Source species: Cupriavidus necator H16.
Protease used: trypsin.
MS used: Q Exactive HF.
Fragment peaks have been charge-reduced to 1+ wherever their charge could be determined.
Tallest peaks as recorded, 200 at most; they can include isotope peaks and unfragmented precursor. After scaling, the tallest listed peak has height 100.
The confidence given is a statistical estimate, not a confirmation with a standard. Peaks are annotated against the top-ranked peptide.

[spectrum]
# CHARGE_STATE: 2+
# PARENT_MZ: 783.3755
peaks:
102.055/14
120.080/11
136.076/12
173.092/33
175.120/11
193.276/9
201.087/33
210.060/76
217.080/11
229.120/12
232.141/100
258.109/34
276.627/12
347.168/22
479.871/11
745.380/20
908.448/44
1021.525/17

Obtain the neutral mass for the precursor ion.
Subtract 1.00728 from the m/z and multiply the result by 2: 1564.736 Da.

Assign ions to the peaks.
175.120 = y1 +R, 232.141 = y2 +G, 347.168 = y3 +N[Deamidated], 745.380 = y7, 908.448 = y8 +Y, 1021.525 = y9 +L, 201.087 = b2 +AE, 258.109 = b3 +G, 173.092 = a2, 217.080 = int. DT, 229.120 = int. EV, 102.055 = Imm-E, 136.076 = Imm-Y

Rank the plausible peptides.
AEGADTLYGLEVN[Deamidated]GR (0.99)

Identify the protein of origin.
Diaminopimelate epimerase (dapF, Q0KF42), residues 141 to 155.

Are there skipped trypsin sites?
No, none.

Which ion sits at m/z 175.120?
m/z 175.120 is due to y1, that is, the last residue (R), charge 1+.

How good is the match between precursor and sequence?
That is an error of -0.3 ppm, since the calculated m/z is 783.3757.